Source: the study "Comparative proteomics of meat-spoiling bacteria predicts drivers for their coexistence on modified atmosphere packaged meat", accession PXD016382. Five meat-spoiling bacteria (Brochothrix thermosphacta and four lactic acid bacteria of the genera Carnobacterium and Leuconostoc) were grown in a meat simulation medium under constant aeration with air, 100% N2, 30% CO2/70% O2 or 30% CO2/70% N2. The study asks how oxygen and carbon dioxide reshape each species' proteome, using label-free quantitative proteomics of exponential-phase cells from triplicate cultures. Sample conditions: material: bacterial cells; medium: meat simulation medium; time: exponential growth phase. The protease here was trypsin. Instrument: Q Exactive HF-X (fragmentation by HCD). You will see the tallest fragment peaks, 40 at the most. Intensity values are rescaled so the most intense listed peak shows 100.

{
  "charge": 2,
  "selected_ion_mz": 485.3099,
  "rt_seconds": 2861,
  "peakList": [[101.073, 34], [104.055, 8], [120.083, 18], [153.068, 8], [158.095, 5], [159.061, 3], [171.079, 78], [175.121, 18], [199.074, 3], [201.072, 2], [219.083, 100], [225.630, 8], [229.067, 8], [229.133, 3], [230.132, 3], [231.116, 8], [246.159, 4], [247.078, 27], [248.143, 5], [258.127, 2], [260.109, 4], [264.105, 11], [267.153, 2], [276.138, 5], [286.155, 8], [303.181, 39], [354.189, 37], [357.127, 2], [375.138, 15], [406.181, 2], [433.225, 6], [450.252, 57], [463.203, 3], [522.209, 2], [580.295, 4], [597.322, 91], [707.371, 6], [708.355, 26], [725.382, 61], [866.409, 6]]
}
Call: LALVLSEPK (0.60); else another sequence or form (0.40)
Observed mass: 968.605 Da
Peak annotations: no assignments